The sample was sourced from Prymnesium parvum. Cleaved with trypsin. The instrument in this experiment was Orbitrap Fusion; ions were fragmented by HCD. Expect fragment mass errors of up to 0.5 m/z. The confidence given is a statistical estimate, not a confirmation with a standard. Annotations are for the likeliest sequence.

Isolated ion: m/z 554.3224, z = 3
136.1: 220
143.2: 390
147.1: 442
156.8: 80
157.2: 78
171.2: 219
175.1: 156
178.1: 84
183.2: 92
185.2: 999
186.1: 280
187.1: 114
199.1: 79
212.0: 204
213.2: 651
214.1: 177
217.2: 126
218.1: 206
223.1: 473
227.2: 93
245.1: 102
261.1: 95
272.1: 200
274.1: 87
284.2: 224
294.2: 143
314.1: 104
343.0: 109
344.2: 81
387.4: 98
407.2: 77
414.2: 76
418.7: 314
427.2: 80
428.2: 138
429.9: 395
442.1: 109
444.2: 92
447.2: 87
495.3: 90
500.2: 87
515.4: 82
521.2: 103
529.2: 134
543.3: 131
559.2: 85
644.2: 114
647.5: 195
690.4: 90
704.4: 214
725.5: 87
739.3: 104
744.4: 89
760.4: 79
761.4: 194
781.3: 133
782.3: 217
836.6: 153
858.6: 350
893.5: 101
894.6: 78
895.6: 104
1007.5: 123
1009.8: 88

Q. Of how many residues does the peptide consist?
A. Residue count: 16.

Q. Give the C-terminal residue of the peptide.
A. K (lysine).

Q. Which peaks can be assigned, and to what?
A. 147.1 [y1+ +K], 218.1 [y2+ +A], 428.2 [y4+ +PL], 529.2 [y5+ +T], 1007.5 [y9+], 427.2 [y12+++ +DGV], 213.2 [b2+ +VL], 284.2 [b3+ +A], 185.2 [a2+], 781.3 [y7+ or y15++]

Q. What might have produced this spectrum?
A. VLAVDGVLLHDTPLAK [confident, 99%]

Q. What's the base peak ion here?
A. The annotation at m/z 185.2 is a2+, which stands for the first 2 residues (VL), charge 1+, minus CO.

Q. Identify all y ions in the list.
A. y1, y2, y4, y5, y9 and y12.

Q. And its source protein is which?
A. non-specific serine/threonine protein kinase (AB1Y20_005262, A0AB34J621), residues 45 to 60.

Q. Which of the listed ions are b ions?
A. b2 and b3.